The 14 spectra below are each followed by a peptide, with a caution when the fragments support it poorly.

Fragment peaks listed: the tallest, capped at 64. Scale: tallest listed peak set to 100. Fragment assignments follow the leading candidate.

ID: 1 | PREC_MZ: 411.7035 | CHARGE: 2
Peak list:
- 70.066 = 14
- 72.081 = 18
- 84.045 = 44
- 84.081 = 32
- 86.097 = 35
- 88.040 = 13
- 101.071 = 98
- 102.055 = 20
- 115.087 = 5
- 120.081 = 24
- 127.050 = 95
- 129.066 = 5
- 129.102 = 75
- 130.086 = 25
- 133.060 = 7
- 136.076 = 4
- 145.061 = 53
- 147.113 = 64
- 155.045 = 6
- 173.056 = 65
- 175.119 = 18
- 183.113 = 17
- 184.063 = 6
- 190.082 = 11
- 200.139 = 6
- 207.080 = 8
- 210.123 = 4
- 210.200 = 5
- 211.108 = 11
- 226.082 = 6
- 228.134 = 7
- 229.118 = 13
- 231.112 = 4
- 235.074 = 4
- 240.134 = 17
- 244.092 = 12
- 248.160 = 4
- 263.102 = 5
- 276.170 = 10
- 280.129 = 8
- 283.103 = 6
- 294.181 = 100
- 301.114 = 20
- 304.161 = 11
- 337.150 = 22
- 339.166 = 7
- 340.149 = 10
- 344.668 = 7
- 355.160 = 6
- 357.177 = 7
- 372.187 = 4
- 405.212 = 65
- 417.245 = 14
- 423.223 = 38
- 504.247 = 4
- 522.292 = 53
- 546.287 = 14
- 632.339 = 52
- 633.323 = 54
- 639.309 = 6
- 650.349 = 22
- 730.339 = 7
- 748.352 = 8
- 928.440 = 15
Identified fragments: no assignments
Candidate: unidentified
Precursor neutral mass: 821.392 Da

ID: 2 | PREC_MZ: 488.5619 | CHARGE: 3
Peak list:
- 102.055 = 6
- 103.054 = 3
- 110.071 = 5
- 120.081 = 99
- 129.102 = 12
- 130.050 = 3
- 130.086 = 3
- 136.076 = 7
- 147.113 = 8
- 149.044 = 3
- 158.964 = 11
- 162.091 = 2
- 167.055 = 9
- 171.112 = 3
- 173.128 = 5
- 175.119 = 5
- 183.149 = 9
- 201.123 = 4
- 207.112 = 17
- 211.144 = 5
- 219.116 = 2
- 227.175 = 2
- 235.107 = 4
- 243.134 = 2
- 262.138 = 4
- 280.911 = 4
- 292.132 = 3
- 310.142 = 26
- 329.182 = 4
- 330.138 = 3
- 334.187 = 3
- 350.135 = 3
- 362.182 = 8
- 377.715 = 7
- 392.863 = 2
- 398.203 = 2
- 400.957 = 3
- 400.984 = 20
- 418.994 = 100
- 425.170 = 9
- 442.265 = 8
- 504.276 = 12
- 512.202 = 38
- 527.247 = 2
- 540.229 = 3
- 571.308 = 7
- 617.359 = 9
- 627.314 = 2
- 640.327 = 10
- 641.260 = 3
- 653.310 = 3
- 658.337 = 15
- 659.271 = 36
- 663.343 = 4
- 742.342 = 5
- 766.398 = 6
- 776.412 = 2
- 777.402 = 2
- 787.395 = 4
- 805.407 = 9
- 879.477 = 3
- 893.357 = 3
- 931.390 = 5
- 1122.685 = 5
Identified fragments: no assignments
Candidate: no peptide assigned
Precursor neutral mass: 1462.664 Da

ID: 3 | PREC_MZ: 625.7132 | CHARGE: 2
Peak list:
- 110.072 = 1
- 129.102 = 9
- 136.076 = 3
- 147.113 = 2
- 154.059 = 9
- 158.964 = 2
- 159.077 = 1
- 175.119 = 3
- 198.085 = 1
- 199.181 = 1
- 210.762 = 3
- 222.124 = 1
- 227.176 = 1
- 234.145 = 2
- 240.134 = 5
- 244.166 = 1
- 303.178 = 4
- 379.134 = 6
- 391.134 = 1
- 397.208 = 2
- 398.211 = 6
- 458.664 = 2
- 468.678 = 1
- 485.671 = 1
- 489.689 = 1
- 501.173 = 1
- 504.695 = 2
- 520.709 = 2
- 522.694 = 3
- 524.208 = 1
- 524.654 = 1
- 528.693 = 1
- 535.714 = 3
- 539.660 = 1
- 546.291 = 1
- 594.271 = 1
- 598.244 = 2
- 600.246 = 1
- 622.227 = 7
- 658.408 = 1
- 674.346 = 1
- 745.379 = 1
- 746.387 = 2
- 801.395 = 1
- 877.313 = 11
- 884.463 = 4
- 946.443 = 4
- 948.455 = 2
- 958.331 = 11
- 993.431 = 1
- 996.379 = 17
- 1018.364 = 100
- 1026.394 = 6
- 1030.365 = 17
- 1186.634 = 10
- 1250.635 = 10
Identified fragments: no assignments
Candidate: none found
Precursor neutral mass: 1249.412 Da

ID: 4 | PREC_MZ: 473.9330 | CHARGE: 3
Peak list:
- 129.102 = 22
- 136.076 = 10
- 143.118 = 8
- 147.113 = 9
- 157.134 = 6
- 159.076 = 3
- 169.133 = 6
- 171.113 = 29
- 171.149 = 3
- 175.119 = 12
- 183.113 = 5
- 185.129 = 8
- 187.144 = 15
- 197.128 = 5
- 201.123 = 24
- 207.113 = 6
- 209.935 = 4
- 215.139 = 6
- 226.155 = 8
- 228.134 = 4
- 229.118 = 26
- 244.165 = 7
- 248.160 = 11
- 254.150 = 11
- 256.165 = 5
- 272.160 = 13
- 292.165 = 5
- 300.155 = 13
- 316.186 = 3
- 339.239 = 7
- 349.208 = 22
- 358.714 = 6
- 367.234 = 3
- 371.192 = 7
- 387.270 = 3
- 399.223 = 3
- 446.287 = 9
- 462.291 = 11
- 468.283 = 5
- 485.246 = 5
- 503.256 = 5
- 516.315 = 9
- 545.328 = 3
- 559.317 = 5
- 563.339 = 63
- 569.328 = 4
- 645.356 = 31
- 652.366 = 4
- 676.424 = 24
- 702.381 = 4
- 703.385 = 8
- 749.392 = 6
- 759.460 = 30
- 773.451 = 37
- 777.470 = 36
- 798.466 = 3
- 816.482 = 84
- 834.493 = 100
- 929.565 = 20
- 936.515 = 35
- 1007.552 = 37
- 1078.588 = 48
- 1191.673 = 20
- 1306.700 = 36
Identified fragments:
1078.588 → y9
1007.552 → y8
773.451 → y6
1306.700 → y11
936.515 → y7
645.356 → y5
229.118 → b2
201.123 → a2
1191.673 → y10
300.155 → internal-DLA
175.119 → y1
136.076 → Y immonium
516.315 → y4
371.192 → internal-DLAA
256.165 → internal-LAA
387.270 → y3
Candidate: IDLAAYKEELVR
Assignment confidence: confident, 99%
Mods: none | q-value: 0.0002 | Protein match: Large ribosomal subunit protein uL10 (rpl10p, A0A060HH77) | Precursor neutral mass: 1418.777 Da | Stretches of unproven order: L10-V11

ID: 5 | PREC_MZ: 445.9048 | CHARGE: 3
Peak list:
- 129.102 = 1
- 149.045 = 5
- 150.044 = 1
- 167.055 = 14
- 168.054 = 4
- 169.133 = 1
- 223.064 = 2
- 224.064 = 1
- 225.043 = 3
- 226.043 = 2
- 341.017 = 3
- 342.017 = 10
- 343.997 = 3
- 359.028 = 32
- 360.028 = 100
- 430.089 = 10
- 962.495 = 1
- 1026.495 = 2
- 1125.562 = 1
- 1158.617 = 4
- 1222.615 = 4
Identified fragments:
1222.615 → y11
1158.617 → y11-CH4SO
1026.495 → y9
129.102 → y1-H2O
1125.562 → y10
962.495 → y9-CH4SO
Candidate: IPVDKIM[+15.9949]ASM[+15.9949]AK
Assignment confidence: probable, 90%
Mods: oxidation on M7 and oxidation on M10 | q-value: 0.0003 | Protein match: Archaeal A1A0-type ATP synthase, subunit C (atpC, A0A060HTY0) | Precursor neutral mass: 1334.693 Da | Stretches of unproven order: D4-K12

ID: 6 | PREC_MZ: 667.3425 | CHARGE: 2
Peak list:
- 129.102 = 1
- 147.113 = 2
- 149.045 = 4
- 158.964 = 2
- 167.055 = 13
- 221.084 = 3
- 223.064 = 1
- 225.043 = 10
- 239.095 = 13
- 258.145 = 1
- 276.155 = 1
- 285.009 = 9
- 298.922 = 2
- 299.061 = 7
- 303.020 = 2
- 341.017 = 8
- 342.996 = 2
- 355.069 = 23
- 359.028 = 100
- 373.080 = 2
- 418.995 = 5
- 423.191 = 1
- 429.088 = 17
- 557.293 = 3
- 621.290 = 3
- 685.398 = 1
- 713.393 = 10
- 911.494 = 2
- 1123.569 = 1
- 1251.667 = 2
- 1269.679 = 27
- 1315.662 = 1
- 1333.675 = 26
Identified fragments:
1333.675 → p
713.393 → b6
621.290 → y5
557.293 → y5-CH4SO
147.113 → y1
911.494 → b8
129.102 → y1-H2O
258.145 → y2-H2O
423.191 → y3
276.155 → y2
685.398 → a6
1123.569 → b10-CH4SO
Candidate: LRDSLQPTM[+15.9949]EK
Assignment confidence: probable, 90%
Mods: oxidation on M9 | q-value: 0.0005 | Protein match: CDP-diacylglycerol--glycerol-3-phosphate 3-phosphatidyltransferase (pgsA, A0A060HMF5) | Precursor neutral mass: 1332.670 Da | Stretches of unproven order: L1-Q6, P7-T8

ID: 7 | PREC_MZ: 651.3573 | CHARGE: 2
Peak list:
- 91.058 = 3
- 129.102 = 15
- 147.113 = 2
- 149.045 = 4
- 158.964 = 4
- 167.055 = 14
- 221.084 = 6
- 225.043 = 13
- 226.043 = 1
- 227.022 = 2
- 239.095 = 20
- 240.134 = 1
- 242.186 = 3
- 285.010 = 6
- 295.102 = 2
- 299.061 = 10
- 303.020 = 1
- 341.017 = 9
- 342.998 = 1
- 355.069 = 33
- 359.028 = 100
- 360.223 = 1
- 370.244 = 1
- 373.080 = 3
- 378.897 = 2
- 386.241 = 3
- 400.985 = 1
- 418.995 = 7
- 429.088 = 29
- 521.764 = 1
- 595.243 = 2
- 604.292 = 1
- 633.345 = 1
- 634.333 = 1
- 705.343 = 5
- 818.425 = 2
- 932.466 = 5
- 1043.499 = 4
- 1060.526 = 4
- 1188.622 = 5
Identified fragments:
129.102 → y1-H2O
1188.622 → y10
705.343 → y6
932.466 → y8
1060.526 → y9
1043.499 → y9-NH3
242.186 → b2
147.113 → y1
818.425 → y7
604.292 → y5
360.223 → y3
370.244 → b3
521.764 → y9-H2O^2
Candidate: LKQNITEDNVK
Assignment confidence: probable, 90%
Mods: none | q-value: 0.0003 | Protein match: Large ribosomal subunit protein P1 (rpl12p, A0A060HQZ0) | Precursor neutral mass: 1300.700 Da | Stretches of unproven order: E7-D8, N9-V10

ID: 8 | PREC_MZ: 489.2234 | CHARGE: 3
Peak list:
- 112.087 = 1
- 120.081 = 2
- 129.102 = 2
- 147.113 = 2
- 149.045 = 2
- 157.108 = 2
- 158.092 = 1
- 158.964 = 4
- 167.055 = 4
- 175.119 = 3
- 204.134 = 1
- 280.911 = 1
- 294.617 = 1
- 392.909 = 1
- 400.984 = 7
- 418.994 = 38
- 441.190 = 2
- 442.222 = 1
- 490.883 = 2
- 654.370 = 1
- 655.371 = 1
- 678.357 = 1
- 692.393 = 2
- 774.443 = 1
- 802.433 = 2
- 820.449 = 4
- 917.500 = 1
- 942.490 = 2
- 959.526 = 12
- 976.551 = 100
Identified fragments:
441.190 → b4
120.081 → F immonium
129.102 → y1-H2O
147.113 → y1
678.357 → y6
294.617 → b5^2
204.134 → y2
Candidate: GHVM[+15.9949]M[+15.9949]AEAQQFGK
Assignment confidence: probable, 90%
Mods: oxidation on M4 and oxidation on M5 | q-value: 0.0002 | Protein match: Putative NAD-dependent alcohol dehydrogenase (adh4, A0A060HUC6) | Precursor neutral mass: 1464.648 Da | Stretches of unproven order: G1-M4, A6-E7, A8-F11

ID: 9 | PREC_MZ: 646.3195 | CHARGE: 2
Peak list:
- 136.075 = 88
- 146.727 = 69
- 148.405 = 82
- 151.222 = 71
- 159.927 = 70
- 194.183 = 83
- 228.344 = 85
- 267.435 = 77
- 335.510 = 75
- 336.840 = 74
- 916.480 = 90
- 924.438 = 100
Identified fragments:
916.480 → y8
136.075 → Y immonium
Candidate: DPYTGEIIPMR
Assignment confidence: possible, 60%
Lower-ranked matches: none of these (possible, 40%)
Precursor neutral mass: 1290.624 Da

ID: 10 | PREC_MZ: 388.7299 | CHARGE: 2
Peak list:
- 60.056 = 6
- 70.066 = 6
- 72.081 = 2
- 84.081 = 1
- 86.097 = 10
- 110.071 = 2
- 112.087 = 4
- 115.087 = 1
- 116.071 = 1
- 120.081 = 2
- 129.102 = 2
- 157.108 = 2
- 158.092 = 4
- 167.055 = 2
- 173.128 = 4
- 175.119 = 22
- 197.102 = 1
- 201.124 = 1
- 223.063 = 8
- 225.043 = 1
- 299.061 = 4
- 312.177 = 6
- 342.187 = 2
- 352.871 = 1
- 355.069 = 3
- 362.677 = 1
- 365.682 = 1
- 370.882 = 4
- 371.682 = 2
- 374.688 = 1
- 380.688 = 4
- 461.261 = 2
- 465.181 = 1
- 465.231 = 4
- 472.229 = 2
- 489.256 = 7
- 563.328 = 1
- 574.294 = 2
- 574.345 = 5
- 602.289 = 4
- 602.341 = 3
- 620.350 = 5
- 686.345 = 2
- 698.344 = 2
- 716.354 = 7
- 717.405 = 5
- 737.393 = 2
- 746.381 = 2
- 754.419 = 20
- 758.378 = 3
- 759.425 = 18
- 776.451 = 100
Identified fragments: no assignments
Candidate: no peptide assigned
Precursor neutral mass: 775.445 Da

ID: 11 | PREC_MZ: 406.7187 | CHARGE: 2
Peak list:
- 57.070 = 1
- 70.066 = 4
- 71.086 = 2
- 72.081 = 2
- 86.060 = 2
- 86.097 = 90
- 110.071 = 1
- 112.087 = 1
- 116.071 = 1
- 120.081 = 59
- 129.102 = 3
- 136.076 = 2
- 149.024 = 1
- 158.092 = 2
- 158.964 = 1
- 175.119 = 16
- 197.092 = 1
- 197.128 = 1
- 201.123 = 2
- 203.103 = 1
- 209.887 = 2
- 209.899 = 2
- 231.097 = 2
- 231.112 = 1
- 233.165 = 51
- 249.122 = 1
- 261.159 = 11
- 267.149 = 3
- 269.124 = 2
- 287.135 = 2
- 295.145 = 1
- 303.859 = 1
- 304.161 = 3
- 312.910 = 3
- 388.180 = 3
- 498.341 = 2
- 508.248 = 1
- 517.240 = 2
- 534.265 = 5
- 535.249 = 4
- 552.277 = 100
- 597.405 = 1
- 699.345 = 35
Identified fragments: no assignments
Candidate: unassigned
Precursor neutral mass: 811.423 Da

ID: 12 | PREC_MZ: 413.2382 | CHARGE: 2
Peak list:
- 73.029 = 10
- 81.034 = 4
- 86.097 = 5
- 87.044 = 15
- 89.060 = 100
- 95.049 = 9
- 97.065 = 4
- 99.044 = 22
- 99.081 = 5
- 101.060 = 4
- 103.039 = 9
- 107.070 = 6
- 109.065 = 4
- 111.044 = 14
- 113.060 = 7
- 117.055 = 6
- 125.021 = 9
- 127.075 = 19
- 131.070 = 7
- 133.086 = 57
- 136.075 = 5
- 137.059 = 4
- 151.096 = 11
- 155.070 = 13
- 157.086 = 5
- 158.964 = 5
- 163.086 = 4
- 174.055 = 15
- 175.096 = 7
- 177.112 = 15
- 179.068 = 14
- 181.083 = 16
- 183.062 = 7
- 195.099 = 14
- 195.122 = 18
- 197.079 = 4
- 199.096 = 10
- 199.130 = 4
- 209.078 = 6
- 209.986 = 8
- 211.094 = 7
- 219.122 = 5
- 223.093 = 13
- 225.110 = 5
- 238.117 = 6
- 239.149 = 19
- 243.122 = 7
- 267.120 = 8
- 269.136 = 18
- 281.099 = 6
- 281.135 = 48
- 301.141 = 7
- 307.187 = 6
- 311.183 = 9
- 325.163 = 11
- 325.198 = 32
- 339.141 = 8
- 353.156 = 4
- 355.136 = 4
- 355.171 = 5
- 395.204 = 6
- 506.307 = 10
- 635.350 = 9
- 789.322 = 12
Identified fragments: no assignments
Candidate: none found
Precursor neutral mass: 824.462 Da

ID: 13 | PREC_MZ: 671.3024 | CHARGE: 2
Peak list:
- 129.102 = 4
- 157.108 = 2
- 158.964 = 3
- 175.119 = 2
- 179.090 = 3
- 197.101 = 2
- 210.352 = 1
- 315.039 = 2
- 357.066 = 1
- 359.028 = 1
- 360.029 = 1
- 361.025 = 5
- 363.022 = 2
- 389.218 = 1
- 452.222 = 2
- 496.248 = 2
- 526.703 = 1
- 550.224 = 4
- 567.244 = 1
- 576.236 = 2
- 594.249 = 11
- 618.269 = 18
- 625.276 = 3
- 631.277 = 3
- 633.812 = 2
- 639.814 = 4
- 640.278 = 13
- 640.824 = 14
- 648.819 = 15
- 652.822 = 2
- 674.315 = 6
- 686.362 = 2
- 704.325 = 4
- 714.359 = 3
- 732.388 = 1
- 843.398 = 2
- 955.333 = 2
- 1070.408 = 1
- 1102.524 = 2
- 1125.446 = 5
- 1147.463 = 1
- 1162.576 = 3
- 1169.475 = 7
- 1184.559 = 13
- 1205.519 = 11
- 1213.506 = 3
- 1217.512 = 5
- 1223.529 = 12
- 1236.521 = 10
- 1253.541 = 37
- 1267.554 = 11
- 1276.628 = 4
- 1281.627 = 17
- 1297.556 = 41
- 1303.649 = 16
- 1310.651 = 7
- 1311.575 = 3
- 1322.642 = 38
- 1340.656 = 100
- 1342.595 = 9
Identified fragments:
1213.506 → y9
157.108 → y1-H2O
175.119 → y1
Candidate: KLDMEYEEER
Assignment confidence: unlikely, 25%
Lower-ranked matches: none of these (likely, 75%)
Precursor neutral mass: 1340.590 Da

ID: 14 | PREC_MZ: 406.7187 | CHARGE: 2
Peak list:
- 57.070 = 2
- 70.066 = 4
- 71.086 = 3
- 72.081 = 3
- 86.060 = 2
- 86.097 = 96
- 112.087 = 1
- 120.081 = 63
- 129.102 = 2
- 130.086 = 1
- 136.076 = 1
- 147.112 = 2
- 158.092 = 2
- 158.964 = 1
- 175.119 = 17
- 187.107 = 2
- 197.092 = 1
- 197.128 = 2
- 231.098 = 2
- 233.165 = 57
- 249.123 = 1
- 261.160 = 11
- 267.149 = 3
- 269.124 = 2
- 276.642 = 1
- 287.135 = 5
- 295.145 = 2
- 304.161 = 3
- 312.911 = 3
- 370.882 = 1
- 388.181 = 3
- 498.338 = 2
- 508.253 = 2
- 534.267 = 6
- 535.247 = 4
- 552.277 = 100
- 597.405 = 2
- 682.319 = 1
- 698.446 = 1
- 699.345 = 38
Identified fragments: no assignments
Candidate: no reliable match
Precursor neutral mass: 811.423 Da

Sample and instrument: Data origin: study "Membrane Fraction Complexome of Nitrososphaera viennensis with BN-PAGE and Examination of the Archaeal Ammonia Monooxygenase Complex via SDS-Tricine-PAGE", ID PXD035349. Biological source: Nitrososphaera viennensis EN76. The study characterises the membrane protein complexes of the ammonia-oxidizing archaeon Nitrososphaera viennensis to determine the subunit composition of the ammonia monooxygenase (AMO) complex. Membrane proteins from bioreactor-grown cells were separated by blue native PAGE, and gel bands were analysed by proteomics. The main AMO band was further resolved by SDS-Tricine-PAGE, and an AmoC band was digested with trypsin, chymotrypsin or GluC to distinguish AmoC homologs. The peptides come from proteins digested with trypsin. Source instrument: Q Exactive HF. Fragment peaks have been charge-reduced to 1+ wherever their charge could be determined.